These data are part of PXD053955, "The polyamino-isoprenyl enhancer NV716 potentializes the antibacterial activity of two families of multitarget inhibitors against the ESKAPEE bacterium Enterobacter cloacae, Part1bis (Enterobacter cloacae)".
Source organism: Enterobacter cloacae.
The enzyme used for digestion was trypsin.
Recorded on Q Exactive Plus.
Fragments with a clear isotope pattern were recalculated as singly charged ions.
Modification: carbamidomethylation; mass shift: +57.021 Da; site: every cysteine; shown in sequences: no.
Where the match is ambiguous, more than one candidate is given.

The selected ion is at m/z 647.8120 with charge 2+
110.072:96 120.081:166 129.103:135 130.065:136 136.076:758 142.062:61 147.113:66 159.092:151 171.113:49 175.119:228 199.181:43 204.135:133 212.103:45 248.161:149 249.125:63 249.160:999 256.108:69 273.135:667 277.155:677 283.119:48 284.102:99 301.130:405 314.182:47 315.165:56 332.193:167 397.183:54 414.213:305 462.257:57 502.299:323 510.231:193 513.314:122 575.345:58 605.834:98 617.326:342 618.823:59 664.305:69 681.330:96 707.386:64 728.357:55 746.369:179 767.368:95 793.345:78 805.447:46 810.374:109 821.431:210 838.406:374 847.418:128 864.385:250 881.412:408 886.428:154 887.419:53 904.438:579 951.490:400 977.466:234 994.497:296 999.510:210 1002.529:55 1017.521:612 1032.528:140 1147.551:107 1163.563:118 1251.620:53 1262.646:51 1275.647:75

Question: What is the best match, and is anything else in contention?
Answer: {"NWLAEK[+43.0058]GYDR": 0.90}

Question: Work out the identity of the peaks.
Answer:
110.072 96 unknown
120.081 166 unknown
129.103 135 unknown
130.065 136 unknown
136.076 758 Imm-Y
142.062 61 unknown
147.113 66 unknown
159.092 151 Imm-W
171.113 49 unknown
175.119 228 y1
199.181 43 unknown
204.135 133 unknown
212.103 45 unknown
248.161 149 unknown
249.125 63 unknown
249.160 999 unknown
256.108 69 unknown
273.135 667 a2
277.155 677 unknown
283.119 48 b2-H2O
284.102 99 b2-NH3
301.130 405 b2
314.182 47 unknown
315.165 56 unknown
332.193 167 unknown
397.183 54 b3-NH3
414.213 305 b3
462.257 57 unknown
502.299 323 unknown
510.231 193 y4
513.314 122 unknown
575.345 58 unknown
605.834 98 unknown
617.326 342 unknown
618.823 59 unknown
664.305 69 y5-NH3
681.330 96 y5
707.386 64 unknown
728.357 55 unknown
746.369 179 unknown
767.368 95 unknown
793.345 78 y6-NH3
805.447 46 unknown
810.374 109 y6
821.431 210 unknown
838.406 374 unknown
847.418 128 unknown
864.385 250 y7-NH3
881.412 408 y7
886.428 154 unknown
887.419 53 unknown
904.438 579 unknown
951.490 400 unknown
977.466 234 y8-NH3
994.497 296 y8
999.510 210 unknown
1002.529 55 unknown
1017.521 612 unknown
1032.528 140 unknown
1147.551 107 unknown
1163.563 118 unknown
1251.620 53 unknown
1262.646 51 unknown
1275.647 75 unknown